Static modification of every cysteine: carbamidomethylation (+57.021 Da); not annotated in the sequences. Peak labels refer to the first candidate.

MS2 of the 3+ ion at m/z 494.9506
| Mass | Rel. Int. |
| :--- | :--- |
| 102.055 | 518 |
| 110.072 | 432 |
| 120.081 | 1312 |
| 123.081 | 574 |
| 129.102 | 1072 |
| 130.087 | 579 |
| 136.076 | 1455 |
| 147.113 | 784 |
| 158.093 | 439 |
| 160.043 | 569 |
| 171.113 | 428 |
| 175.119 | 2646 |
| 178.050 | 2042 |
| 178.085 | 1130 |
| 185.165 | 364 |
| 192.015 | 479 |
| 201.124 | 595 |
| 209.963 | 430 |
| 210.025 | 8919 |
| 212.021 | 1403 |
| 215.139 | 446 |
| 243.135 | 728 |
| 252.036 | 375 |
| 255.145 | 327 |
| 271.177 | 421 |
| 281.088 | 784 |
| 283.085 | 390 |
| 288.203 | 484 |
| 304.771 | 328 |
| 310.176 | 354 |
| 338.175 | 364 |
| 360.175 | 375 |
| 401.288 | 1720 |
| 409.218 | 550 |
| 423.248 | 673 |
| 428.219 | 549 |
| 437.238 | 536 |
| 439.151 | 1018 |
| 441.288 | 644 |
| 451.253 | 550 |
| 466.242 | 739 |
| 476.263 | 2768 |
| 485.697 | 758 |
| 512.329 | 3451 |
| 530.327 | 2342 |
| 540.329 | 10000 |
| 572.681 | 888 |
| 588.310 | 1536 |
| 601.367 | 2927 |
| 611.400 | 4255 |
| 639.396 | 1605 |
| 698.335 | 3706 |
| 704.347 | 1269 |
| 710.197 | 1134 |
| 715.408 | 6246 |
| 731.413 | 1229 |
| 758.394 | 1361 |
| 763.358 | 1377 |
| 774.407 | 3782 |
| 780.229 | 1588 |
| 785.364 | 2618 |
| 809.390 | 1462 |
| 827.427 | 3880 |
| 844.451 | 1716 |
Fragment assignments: y1 +R (175.119); y2 +I (288.203); y3 +I (401.288); y4 +E (530.327); y5 +A (601.367); y6 +N (715.408); y7 +E (844.451); b6 (540.329); b7 +V (639.396); y1-17 (158.093); y2-17 (271.177); y4-18 (512.329); y7-17 (827.427); a7 (611.400); Imm-E (102.055)
Peptide matches:
1. IRAGAAVENAEIIR (99%)
Modified residues: none; Explained intensity: 42%; Backbone bonds with an ion: 8 of 13; From protein: Mitochondrial proton/calcium exchanger protein (CHLRE_15g639150v5, A0A2K3CWS2); Protein positions: 339-352; Taxon: Chlamydomonas reinhardtii; Neutral mass: 1481.830 Da

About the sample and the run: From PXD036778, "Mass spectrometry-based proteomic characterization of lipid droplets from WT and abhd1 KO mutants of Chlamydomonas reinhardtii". This sample is of Chlamydomonas reinhardtii origin. The proteins had been digested by trypsin. These spectra were measured on Q Exactive HF.